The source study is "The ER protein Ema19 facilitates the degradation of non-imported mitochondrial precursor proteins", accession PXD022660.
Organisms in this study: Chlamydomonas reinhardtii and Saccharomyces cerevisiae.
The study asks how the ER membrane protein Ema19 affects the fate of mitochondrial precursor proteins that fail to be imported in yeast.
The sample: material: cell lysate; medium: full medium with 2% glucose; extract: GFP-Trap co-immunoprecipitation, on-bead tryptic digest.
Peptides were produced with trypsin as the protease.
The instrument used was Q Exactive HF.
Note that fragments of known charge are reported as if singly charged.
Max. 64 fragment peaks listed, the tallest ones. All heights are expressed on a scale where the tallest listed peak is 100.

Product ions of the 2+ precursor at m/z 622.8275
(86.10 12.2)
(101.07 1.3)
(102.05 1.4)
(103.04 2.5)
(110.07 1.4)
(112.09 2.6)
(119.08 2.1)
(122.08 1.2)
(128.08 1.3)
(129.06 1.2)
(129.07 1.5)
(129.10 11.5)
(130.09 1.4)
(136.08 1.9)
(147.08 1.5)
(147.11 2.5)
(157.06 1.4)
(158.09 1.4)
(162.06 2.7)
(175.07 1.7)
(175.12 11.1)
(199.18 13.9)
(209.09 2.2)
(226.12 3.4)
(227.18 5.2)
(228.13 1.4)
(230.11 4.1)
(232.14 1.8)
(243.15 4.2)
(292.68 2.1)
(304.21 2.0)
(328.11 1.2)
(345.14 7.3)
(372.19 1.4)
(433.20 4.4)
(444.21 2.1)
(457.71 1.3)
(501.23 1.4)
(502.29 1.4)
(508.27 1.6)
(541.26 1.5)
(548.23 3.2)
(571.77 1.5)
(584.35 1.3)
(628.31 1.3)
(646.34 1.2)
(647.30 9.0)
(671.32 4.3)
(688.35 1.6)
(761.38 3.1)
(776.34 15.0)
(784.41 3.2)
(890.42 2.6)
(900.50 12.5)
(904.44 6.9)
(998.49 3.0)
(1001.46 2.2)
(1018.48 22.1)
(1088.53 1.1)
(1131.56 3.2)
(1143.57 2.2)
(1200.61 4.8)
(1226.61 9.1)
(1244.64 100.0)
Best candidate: IINKEVDEER - confident, 99%
Monoisotopic mass: 1243.6408 Da; Precursor mass error: -0.3 ppm; Bond coverage: 8 of 9; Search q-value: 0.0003; From protein: Nucleolar protein NET1 (NET1, P47035); Taxon: Saccharomyces cerevisiae; Residues whose order the peaks leave open: none
Peak labels:
(86.10 12.2) "immonium L/I"
(101.07 1.3) "n/a"
(102.05 1.4) "immonium E"
(103.04 2.5) "n/a"
(110.07 1.4) "n/a"
(112.09 2.6) "immonium R-NH3"
(119.08 2.1) "n/a"
(122.08 1.2) "n/a"
(128.08 1.3) "n/a"
(129.06 1.2) "n/a"
(129.07 1.5) "n/a"
(129.10 11.5) "n/a"
(130.09 1.4) "n/a"
(136.08 1.9) "n/a"
(147.08 1.5) "n/a"
(147.11 2.5) "n/a"
(157.06 1.4) "n/a"
(158.09 1.4) "y1-NH3"
(162.06 2.7) "n/a"
(175.07 1.7) "n/a"
(175.12 11.1) "y1"
(199.18 13.9) "a2"
(209.09 2.2) "n/a"
(226.12 3.4) "n/a"
(227.18 5.2) "b2"
(228.13 1.4) "n/a"
(230.11 4.1) "n/a"
(232.14 1.8) "n/a"
(243.15 4.2) "n/a"
(292.68 2.1) "n/a"
(304.21 2.0) "n/a"
(328.11 1.2) "n/a"
(345.14 7.3) "n/a"
(372.19 1.4) "int NKE"
(433.20 4.4) "y3"
(444.21 2.1) "y7-NH3++"
(457.71 1.3) "n/a"
(501.23 1.4) "y8-NH3++"
(502.29 1.4) "n/a"
(508.27 1.6) "n/a"
(541.26 1.5) "n/a"
(548.23 3.2) "y4"
(571.77 1.5) "n/a"
(584.35 1.3) "n/a"
(628.31 1.3) "n/a"
(646.34 1.2) "n/a"
(647.30 9.0) "y5"
(671.32 4.3) "n/a"
(688.35 1.6) "n/a"
(761.38 3.1) "n/a"
(776.34 15.0) "y6"
(784.41 3.2) "n/a"
(890.42 2.6) "n/a"
(900.50 12.5) "n/a"
(904.44 6.9) "y7"
(998.49 3.0) "n/a"
(1001.46 2.2) "y8-NH3"
(1018.48 22.1) "y8"
(1088.53 1.1) "n/a"
(1131.56 3.2) "y9"
(1143.57 2.2) "n/a"
(1200.61 4.8) "n/a"
(1226.61 9.1) "n/a"
(1244.64 100.0) "precursor"